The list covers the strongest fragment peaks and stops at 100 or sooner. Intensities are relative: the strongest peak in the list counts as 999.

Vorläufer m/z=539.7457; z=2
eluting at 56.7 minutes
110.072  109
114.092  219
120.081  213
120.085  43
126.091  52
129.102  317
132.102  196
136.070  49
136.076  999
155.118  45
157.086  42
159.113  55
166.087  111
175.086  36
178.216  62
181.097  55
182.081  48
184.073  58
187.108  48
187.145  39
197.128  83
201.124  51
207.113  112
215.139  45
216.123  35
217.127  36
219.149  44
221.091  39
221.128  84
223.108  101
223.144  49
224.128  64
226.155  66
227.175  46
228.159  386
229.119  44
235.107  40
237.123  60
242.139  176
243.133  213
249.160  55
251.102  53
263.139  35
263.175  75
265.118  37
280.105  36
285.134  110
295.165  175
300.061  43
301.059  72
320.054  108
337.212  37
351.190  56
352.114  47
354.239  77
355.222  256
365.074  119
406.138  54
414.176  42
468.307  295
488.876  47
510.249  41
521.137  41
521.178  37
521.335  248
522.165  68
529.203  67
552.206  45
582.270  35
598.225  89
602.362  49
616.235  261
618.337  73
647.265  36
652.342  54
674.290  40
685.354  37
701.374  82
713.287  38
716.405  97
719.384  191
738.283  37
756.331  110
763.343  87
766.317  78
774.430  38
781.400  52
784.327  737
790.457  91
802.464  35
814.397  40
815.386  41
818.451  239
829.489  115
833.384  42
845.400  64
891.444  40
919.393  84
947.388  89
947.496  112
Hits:
1) HFEDSPAYL (99%)
Modifications: none
Formula: C50H67N11O16
Theoretical neutral mass: 1077.4767 Da
Explained intensity: 36%
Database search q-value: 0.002
Matched peaks:
y1+: 132.102
y2+: 295.165
b2+: 285.134
b3+: 414.176
b4+: 529.203
b5+: 616.235
b6+: 713.287
b7+: 784.327
b8+: 947.388
y1-H2O+: 114.092
b5-H2O+: 598.225
b7-H2O+: 766.317
a7+: 756.331
a8+: 919.393
imm. H: 110.072
imm. F: 120.081
imm. Y: 136.076

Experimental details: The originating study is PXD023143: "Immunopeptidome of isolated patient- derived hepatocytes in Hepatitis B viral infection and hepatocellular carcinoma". Organism of origin: Homo sapiens. HLA-I immunoprecipitation from isolated hepatocytes; peptides eluted with 0.15% TFA, 10 kDa filtered, C18/HLB desalted; nanoLC (50 cm C18, 2 h gradient) on Orbitrap Fusion Lumos, positive mode, DDA with HCD fragmentation. Recorded for this sample: extract: HLA-I bound peptides (immunoprecipitation). These peptides were analyzed without prior protease digestion. Note that the data were acquired on Orbitrap Fusion Lumos with HCD fragmentation.